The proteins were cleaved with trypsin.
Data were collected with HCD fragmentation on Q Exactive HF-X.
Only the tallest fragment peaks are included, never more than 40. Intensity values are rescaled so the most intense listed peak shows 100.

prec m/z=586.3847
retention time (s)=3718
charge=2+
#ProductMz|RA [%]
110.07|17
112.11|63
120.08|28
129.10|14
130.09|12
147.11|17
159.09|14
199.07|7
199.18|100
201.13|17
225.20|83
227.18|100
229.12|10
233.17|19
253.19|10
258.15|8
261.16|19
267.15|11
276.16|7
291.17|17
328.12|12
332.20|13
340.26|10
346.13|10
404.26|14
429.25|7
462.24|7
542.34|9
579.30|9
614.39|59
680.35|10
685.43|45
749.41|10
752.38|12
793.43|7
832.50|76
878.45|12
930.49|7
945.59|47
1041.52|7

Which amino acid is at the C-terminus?
It is lysine (K).

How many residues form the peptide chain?
Number of residues: 11.

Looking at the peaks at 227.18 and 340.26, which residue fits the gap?
The step is 113.08; leucine or isoleucine (L/I) has residue mass 113.08 and matches it.

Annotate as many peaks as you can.
y1 147.11
y3 291.17
y4 404.26
y6 614.39
y7 685.43
y8 832.50
y9 945.59
b2 227.18
b3 340.26
y1-H2O 129.10
y1-NH3 130.09
a2 199.18
int(IS) 201.13
int(IF-CO) 233.17
int(ISG) 258.15
int(IF) 261.16
int(IFA) 332.20
int(IFAP) 429.25
imm(F) 120.08

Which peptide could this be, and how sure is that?
* LLIFAPIISGK 99%

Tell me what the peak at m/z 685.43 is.
That peak, m/z 685.43, is y7: the last 7 residues (APIISGK), charge 1+.